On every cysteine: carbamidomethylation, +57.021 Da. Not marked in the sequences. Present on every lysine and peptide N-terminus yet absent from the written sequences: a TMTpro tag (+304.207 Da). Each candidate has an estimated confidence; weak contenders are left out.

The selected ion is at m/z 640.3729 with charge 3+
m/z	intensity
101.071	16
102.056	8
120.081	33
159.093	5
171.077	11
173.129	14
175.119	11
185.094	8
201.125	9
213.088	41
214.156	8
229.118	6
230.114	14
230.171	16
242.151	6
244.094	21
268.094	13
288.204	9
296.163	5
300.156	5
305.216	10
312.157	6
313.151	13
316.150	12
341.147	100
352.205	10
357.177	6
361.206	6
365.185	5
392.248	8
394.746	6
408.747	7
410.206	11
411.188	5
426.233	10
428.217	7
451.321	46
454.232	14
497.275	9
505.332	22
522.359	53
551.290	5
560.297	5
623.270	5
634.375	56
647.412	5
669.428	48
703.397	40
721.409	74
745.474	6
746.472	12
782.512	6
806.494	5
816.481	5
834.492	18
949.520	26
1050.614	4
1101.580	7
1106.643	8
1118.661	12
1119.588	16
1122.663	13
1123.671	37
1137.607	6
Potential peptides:
* SLESLDTSLFAK (confidence 99%)
Modified residues: only the fixed ones
Formula: C74[13C]14H145N15[15N]4O27
Share of listed intensity explained: 50%
Backbone bonds with an ion: 10 of 11
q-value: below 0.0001
Protein match: Splicing factor 3A subunit 3 (Sf3a3, Q9D554)
Organism: Mus musculus
Interpreted peaks:
101.071	16	?
102.056	8	E immonium
120.081	33	F immonium
159.093	5	?
171.077	11	?
173.129	14	int SL-CO
175.119	11	?
185.094	8	?
201.125	9	int SL
213.088	41	?
214.156	8	?
229.118	6	int LD
230.114	14	?
230.171	16	?
242.151	6	?
244.094	21	?
268.094	13	?
288.204	9	?
296.163	5	?
300.156	5	?
305.216	10	whole tag
312.157	6	?
313.151	13	?
316.150	12	int SLD
341.147	100	?
352.205	10	?
357.177	6	?
361.206	6	?
365.185	5	?
392.248	8	b1
394.746	6	?
408.747	7	?
410.206	11	?
411.188	5	?
426.233	10	?
428.217	7	?
451.321	46	y1
454.232	14	?
497.275	9	?
505.332	22	b2
522.359	53	y2
551.290	5	?
560.297	5	?
623.270	5	?
634.375	56	b3
647.412	5	?
669.428	48	y3
703.397	40	b4-H2O
721.409	74	b4
745.474	6	?
746.472	12	?
782.512	6	y4
806.494	5	a5
816.481	5	b5-H2O
834.492	18	b5
949.520	26	b6
1050.614	4	?
1101.580	7	?
1106.643	8	?
1118.661	12	?
1119.588	16	b8-H2O
1122.663	13	?
1123.671	37	?
1137.607	6	b8

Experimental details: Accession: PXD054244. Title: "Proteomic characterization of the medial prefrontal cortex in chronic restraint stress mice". The analysed material came from Mus musculus. Experimental condition: material: medial prefrontal cortex. Enzyme: trypsin. The instrument was Orbitrap Fusion Lumos.